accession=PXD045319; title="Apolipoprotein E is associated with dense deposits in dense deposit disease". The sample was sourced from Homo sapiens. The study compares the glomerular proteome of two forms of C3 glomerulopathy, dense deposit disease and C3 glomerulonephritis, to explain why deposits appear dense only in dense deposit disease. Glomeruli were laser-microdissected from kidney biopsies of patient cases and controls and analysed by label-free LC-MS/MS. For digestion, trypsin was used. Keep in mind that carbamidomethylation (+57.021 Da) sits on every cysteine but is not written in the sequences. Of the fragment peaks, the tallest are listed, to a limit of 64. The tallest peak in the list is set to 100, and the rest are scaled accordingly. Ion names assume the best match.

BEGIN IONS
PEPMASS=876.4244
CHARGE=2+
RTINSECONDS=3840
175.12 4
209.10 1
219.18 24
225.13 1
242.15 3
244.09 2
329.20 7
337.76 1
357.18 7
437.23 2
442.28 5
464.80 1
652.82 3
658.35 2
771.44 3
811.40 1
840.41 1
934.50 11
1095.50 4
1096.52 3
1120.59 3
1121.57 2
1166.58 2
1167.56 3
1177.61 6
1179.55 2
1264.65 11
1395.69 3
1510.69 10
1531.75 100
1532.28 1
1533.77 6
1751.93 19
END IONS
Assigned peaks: 175.12 is y1 +R, 329.20 is y3 +PG, 442.28 is y4 +L, 658.35 is y6 +TD, 771.44 is y7 +L, 934.50 is y8 +Y, 1120.59 is y9 +W, 1177.61 is y10 +G, 1264.65 is y11 +S, 1395.69 is y12 +M, 1510.69 is y13 +D, 242.15 is b2 +IQ, 357.18 is b3 +D, 225.13 is b2-NH3
Peptide call: IQDMSGWYLTDLPGR [99%]
Mods: none | Precursor error: -0.3 ppm | Backbone bonds with an ion: 11 of 14 | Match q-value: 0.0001 | Protein's organism: Homo sapiens | Observed mass: 1750.834 Da